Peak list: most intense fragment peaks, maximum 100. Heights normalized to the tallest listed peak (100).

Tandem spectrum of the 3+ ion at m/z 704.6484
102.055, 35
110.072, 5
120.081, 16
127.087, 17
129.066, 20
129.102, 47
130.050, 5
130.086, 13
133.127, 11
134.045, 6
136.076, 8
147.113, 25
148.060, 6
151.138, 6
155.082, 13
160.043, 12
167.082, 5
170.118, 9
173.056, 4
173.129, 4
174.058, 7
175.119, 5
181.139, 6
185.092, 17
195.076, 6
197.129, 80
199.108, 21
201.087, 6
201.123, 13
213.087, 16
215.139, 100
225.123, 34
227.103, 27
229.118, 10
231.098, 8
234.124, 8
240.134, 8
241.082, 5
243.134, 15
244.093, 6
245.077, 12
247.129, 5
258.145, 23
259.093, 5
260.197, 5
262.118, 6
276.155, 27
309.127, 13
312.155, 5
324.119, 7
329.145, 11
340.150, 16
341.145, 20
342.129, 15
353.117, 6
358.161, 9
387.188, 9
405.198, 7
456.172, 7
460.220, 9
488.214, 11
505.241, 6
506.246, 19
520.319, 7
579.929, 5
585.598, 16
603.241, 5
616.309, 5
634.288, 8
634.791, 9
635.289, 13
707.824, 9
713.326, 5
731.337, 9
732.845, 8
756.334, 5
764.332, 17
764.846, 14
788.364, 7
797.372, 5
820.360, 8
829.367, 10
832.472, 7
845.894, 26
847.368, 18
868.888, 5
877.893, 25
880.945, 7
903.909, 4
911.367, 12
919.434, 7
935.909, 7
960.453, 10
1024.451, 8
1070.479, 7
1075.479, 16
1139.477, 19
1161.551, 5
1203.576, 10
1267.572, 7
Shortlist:
  EIDPENFKDIM(ox)EETEEK (prob. 0.99)
Modifications: oxidation on M11
Molecular formula: C89H138N20O37S
Theoretical neutral mass: 2110.9252 Da
Precursor mass error: -0.9 ppm
Intensity explained: 70%
Bonds covered: 15 of 16
Protein's organism: Homo sapiens
Fragment annotation: 102.06 = a1, 120.08 = F immonium, 129.10 = y1-H2O, 130.09 = y1-NH3, 147.11 = y1, 185.09 = internal-DP-CO, 199.11 = internal-PE-CO, 201.12 = internal-ID-CO, 213.09 = internal-DP, 215.14 = a2, 225.12 = b2-H2O, 227.10 = internal-PE, 229.12 = internal-ID, 231.10 = internal-ET, 234.12 = internal-NF-CO, 241.08 = internal-EE-H2O, 243.13 = b2, 244.09 = internal-EN, 258.15 = y2-H2O, 259.09 = internal-EE, 262.12 = internal-NF, 276.16 = y2, 324.12 = internal-DPE-H2O, 340.15 = b3-H2O, 341.15 = internal-PEN, 342.13 = internal-DPE, 358.16 = b3, 387.19 = y3-H2O, 405.20 = y3, 456.17 = internal-DPEN, 488.21 = internal-PENF, 505.24 = internal-NFKD, 506.25 = y4, 585.60 = y14+++, 616.31 = internal-PENFK, 634.29 = y10++, 634.79 = y10++ iso1, 635.29 = y5, 707.82 = y11++, 731.34 = internal-PENFKD, 732.85 = y12-CH4SO++, 756.33 = y12-NH3++, 764.33 = y6, 764.85 = y12++, 797.37 = y13-CH4SO++, 820.36 = y13-H2O++, 829.37 = y13++, 845.89 = y14-CH4SO++, 847.37 = y7-CH4SO, 868.89 = y14-H2O++, 877.89 = y14++, 911.37 = y7, 960.45 = y8-CH4SO, 1024.45 = y8, 1070.48 = b9-H2O, 1075.48 = y9-CH4SO, 1139.48 = y9, 1203.58 = y10-CH4SO, 1267.57 = y10

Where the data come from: The origin of the sample is Homo sapiens. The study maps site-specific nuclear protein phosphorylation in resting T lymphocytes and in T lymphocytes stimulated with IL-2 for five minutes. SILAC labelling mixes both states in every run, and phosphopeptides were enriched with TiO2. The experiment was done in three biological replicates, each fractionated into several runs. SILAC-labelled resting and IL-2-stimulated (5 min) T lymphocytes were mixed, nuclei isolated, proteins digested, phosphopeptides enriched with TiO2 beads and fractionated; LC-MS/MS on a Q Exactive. The sample: material: T lymphocyte nuclei; extract: TiO2 phosphopeptide enrichment; silac mix: resting vs IL-2 stimulated 5 min. Proteolysis: trypsin. Fragmented using HCD.